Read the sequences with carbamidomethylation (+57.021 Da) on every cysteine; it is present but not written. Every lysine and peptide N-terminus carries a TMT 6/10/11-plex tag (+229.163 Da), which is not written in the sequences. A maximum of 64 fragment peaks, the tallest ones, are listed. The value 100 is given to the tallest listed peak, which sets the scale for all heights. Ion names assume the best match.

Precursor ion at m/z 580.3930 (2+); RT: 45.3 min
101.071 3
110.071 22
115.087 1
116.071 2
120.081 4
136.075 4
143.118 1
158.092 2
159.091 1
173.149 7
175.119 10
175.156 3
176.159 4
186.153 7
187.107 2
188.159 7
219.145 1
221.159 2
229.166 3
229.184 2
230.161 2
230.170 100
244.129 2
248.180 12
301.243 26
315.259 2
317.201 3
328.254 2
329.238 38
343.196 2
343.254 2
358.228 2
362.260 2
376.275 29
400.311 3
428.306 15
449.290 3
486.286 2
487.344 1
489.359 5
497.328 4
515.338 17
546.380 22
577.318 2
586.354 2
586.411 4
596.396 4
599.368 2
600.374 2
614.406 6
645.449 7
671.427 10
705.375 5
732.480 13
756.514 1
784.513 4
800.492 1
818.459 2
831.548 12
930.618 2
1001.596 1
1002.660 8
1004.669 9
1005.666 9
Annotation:
* 376.275 = y1 +K
* 489.359 = y2 +I
* 546.380 = y3 +G
* 645.449 = y4 +V
* 732.480 = y5 +S
* 831.548 = y6 +V
* 329.238 = b1 +V
* 428.306 = b2 +V
* 515.338 = b3 +S
* 614.406 = b4 +V
* 671.427 = b5 +G
* 784.513 = b6 +I
* 358.228 = y5-NH3++
* 497.328 = b3-H2O
* 596.396 = b4-H2O
* 301.243 = a1
* 400.311 = a2
* 487.344 = a3
* 586.411 = a4
* 756.514 = a6
* 187.107 = internal VS
* 244.129 = internal SVG
* 343.196 = internal VSVG
* 230.170 = cleaved tag
Proposed peptide: VVSVGIK (prob. 0.99)
Modifications: only the fixed ones
Calculated monoisotopic mass: 1158.7742 Da
Precursor mass error: -2.4 ppm
Bonds covered: 6 of 6
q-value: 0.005
Protein match: Collagen alpha-1(VI) chain (COL6A1, P12109)
Taxon: Homo sapiens
Observed mass: 1158.771 Da
Residues whose order the peaks leave open: none

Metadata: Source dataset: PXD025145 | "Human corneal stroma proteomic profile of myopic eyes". Species of origin: Homo sapiens. Conditions of this sample: run type: fraction series; material: corneal stroma tissue (surgical lenticule); clinical group: myopia; tmt channels: low myopia (3 pools) and high myopia (3 pools); fraction: fraction 14. Protease: trypsin. Instrument: Q Exactive; fragmentation: HCD.